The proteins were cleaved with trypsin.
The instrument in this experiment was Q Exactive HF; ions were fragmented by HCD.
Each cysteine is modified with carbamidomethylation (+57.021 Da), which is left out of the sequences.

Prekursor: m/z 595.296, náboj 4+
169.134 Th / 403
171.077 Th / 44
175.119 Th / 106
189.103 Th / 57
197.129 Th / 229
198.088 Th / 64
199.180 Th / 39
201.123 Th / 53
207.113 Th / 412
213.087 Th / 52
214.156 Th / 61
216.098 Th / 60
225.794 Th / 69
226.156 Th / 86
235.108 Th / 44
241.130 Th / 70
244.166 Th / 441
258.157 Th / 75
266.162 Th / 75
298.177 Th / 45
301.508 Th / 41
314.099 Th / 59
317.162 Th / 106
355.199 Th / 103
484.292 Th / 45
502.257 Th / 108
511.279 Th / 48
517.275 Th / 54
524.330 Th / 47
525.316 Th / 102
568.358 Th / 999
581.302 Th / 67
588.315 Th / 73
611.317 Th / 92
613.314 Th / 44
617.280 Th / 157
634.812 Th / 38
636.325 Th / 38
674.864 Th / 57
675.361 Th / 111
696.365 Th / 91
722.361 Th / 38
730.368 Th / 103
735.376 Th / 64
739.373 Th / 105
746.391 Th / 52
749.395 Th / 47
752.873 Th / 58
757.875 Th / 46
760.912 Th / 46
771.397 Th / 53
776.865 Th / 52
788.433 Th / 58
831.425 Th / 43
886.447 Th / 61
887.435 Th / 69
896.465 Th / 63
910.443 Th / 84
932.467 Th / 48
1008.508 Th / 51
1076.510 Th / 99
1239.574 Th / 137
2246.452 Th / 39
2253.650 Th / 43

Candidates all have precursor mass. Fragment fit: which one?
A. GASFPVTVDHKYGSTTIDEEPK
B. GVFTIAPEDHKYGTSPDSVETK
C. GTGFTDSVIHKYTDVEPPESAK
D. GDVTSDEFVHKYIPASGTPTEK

Candidate A.

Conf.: almost certain
Peak annotations:
244.17 y2
502.26 y4
617.28 y5
730.37 y6
831.43 y7
932.47 y8
1076.51 y10
1239.57 y11
752.87 y13^2
910.44 y16^2
1008.51 y18^2
216.10 b3
226.16 y2-18
355.20 y3-18
198.09 b3-18
298.18 PVT internal